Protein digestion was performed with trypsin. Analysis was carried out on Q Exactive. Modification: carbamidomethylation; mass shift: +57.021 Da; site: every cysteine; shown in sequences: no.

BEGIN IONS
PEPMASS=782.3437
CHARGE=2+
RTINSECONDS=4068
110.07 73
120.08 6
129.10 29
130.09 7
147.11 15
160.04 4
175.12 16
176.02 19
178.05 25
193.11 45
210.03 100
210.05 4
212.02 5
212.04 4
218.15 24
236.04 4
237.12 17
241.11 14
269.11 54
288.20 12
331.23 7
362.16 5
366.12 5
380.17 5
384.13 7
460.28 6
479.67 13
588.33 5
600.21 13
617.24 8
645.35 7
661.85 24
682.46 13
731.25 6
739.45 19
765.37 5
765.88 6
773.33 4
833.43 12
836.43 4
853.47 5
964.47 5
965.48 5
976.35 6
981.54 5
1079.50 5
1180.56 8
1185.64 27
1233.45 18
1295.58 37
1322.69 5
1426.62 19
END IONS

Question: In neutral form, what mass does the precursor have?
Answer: Using (m/z − 1.00728) × 2, the mass is 1562.673 Da.

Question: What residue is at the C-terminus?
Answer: It is lysine (K).

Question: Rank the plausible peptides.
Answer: HMDTDMSSAQELAK - 0.99

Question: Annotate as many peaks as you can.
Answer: y1 (147.11); y2 (218.15); y3 (331.23); y4 (460.28); y5 (588.33); y8 (833.43); y9 (964.47); y10 (1079.50); y11 (1180.56); y12 (1295.58); y13 (1426.62); b2 (269.11); b3 (384.13); b5 (600.21); b6 (731.25); b9 (976.35); b11 (1233.45); b11^2+ (617.24); y1-H2O (129.10); y1-NH3 (130.09); b3-H2O (366.12); b9-H2O^2+ (479.67); a2 (241.11); parent-H2O^2+ (773.33); imm H (110.07)
Another precursor seems to contribute: NQHGFQNPTGPIVR (2+), giving y1 (175.12); b3 (380.17); y7 (739.45); y9 (981.54); y11 (1185.64); y12 (1322.69)